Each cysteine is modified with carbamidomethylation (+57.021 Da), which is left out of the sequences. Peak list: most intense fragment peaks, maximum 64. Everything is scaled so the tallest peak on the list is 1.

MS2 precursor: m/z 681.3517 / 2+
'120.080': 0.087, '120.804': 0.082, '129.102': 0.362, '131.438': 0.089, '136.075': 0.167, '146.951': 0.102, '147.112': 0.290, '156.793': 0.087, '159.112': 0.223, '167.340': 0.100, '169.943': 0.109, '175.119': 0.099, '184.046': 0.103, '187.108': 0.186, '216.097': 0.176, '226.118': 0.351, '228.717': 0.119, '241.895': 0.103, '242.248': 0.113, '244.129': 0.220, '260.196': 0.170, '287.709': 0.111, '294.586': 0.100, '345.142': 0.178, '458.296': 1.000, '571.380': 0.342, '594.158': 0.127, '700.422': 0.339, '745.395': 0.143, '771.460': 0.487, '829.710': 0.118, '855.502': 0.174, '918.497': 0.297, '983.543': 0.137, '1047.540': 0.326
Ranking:
1. VSGAEM(ox)AELPTIK (99%)
PTMs: oxidation on M6; Bond coverage: 10 of 12; Organism: Flavobacterium johnsoniae
Peak assignments:
147.112 y1
260.196 y2
458.296 y4
571.380 y5
700.422 y6
771.460 y7
918.497 y8
1047.540 y9
187.108 b2
244.129 b3
129.102 y1-H2O
983.543 y9-CH4SO
226.118 b3-H2O
159.112 a2
216.097 internal SGA
345.142 internal SGAE

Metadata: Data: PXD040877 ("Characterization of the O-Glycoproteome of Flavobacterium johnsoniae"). The sample material stems from Flavobacterium johnsoniae UW101. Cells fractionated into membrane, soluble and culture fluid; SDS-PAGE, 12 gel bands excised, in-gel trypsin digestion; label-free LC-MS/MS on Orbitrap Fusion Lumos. The sample: strain: UW101; extract: SDS-PAGE gel bands, trypsin digest. Enzyme used for proteolysis: trypsin. MS instrument: Orbitrap Fusion Lumos.